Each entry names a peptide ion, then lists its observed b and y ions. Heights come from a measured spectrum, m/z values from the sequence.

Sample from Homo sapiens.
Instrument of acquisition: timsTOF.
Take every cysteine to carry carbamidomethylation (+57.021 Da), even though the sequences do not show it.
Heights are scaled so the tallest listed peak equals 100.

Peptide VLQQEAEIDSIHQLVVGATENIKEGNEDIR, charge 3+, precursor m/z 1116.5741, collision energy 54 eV
> 288.2030;84.5 = y2
> 341.2183;38.0 = b3
> 594.3044;14.1 = y10++
> 598.3195;67.6 = b5
> 669.3566;13.4 = b6
> 703.3369;39.4 = y6
> 798.3992;14.1 = b7
> 832.3795;65.5 = y7
> 911.4833;38.0 = b8
> 960.4745;22.5 = y8
> 966.0153;100.0 = b18++
> 1026.5103;54.9 = b9
> 1118.0901;31.7 = y20++
> 1275.6615;36.6 = y23++

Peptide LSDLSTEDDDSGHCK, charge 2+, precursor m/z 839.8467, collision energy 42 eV
> 307.1435;21.2 = y2
> 316.1503;54.1 = b3
> 444.2024;100.0 = y3
> 617.3141;50.7 = b6
> 933.3367;26.0 = y8
> 1062.3793;17.8 = y9
> 1163.4270;19.2 = y10
> 1250.4590;18.5 = y11

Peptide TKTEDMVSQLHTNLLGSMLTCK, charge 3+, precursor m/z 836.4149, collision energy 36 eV
> 230.1499;49.4 = b2
> 408.1911;28.7 = y3
> 521.2752;52.4 = y4
> 575.2672;41.5 = b5
> 619.3176;29.3 = y11++
> 635.8085;44.5 = b11++
> 686.3323;62.8 = b12++
> 739.3477;42.7 = y6
> 796.3692;26.8 = y7
> 799.8958;51.2 = b14++
> 805.3760;17.1 = b7
> 851.9344;42.1 = y15++
> 892.4081;23.2 = b8
> 901.4686;43.3 = y16++
> 909.4532;47.6 = y8
> 928.4645;100.0 = b17++
> 993.9848;41.5 = b18++
> 1022.5373;31.1 = y9
> 1136.5802;53.7 = y10
> 1139.5475;38.4 = y20++

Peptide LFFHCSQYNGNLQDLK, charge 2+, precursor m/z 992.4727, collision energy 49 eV
> 375.2238;100.0 = y3
> 545.2871;46.0 = b4
> 616.3665;39.0 = y5
> 705.3177;55.0 = b5
> 730.4094;54.0 = y6
> 787.4308;49.0 = y7

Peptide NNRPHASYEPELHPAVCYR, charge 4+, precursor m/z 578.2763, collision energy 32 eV
> 383.1892;63.6 = y6++
> 385.1942;27.3 = b3
> 389.1912;58.5 = b7++
> 470.7228;54.5 = b8++
> 482.2470;29.5 = b4
> 498.2129;60.8 = y3
> 508.2607;57.4 = y8++
> 535.2441;39.8 = b9++
> 583.7705;38.1 = b10++
> 597.2814;22.2 = y4
> 619.3059;25.0 = b5
> 621.3084;59.7 = y10++
> 648.2918;39.2 = b11++
> 668.3185;61.9 = y5
> 690.3430;59.1 = b6
> 765.3712;100.0 = y6
> 767.3614;16.5 = y12++
> 777.3751;25.6 = b7
> 810.8774;59.7 = y13++
> 846.3959;27.8 = y14++
> 902.4301;11.4 = y7
> 1069.4810;50.0 = b9
> 1144.5568;40.9 = y9
> 1295.5763;41.5 = b11
> 1408.6604;11.9 = b12

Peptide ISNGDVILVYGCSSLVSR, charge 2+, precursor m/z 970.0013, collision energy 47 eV
> 262.1510;86.8 = y2
> 474.3035;63.7 = y4
> 487.2147;52.7 = b5
> 561.3355;59.3 = y5
> 808.3982;20.9 = y7
> 865.4196;79.1 = y8
> 1028.4829;34.1 = y9
> 1127.5514;100.0 = y10
> 1240.6354;51.7 = y11
> 1353.7195;68.1 = y12

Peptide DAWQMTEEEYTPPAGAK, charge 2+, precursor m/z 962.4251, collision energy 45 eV
> 275.1714;36.2 = y3
> 373.1506;30.2 = b3
> 443.2613;22.7 = y5
> 501.2092;43.6 = b4
> 540.3140;100.0 = y6
> 632.2497;27.7 = b5
> 641.3617;27.7 = y7
> 733.2974;30.9 = b6
> 804.4250;20.9 = y8
> 862.3400;9.9 = b7
> 933.4677;13.5 = y9
> 991.3826;22.3 = b8
> 1062.5103;23.8 = y10
> 1191.5529;15.2 = y11
> 1292.6005;9.6 = y12
> 1423.6410;22.7 = y13

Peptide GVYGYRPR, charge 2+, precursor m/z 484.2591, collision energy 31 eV
> 272.1717;48.0 = y2
> 320.1605;30.0 = b3
> 428.2728;29.6 = y3
> 540.2453;38.4 = b5
> 591.3362;9.2 = y4
> 648.3576;31.2 = y5
> 793.3992;22.0 = b7
> 811.4210;100.0 = y6

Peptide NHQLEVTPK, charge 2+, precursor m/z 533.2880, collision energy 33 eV
> 244.1656;22.9 = y2
> 252.1091;79.9 = b2
> 345.2133;30.7 = y3
> 380.1677;53.1 = b3
> 444.2816;21.2 = y4
> 493.2518;20.7 = b4
> 573.3243;14.5 = y5
> 622.2944;5.0 = b5
> 686.4083;100.0 = y6
> 721.3628;34.6 = b6
> 814.4669;34.1 = y7

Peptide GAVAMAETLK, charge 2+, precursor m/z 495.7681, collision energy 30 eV
> 228.1343;67.3 = b3
> 361.2445;71.6 = y3
> 490.2871;35.8 = y4
> 561.3243;62.4 = y5
> 692.3647;100.0 = y6
> 763.4019;92.6 = y7
> 862.4703;18.5 = y8